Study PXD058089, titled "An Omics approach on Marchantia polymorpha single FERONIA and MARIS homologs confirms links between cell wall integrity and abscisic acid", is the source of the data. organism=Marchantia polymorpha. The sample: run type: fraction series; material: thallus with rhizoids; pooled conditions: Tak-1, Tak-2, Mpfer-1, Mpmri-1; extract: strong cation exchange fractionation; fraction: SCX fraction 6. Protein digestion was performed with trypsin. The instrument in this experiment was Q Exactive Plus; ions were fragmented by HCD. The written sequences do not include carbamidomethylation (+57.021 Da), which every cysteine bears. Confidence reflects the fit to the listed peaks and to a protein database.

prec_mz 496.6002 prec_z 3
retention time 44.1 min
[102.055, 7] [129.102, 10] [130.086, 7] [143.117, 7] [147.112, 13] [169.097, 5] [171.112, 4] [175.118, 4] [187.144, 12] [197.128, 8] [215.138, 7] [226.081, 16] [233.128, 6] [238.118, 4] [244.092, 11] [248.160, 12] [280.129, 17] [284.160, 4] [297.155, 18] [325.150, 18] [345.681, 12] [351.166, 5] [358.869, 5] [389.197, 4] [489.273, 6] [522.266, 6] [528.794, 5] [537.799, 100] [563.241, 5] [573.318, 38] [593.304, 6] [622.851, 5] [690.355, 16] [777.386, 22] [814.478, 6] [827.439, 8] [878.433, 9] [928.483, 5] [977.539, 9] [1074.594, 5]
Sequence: ENVAPYERPALTK
Match confidence: confident
Alternative assignments: none
Mods: none
Chemical formula: C66H106N18O21
Theoretical neutral mass: 1486.7780 Da
Precursor mass error: +0.5 ppm
Bond coverage: 7 of 12
Fragment matches: 147.112 -> y1 | 248.160 -> y2 | 814.478 -> y7 | 977.539 -> y8 | 489.273 -> y8²⁺ | 1074.594 -> y9 | 537.799 -> y9²⁺ | 573.318 -> y10²⁺ | 622.851 -> y11²⁺ | 244.092 -> b2 | 129.102 -> y1-H2O | 130.086 -> y1-NH3 | 528.794 -> y9-H2O²⁺ | 226.081 -> b2-H2O | 325.150 -> b3-H2O | 102.055 -> a1 | 143.117 -> VA-CO internal | 169.097 -> AP internal | 171.112 -> VA internal | 187.144 -> LT-CO internal | 197.128 -> LT-H2O internal | 215.138 -> LT internal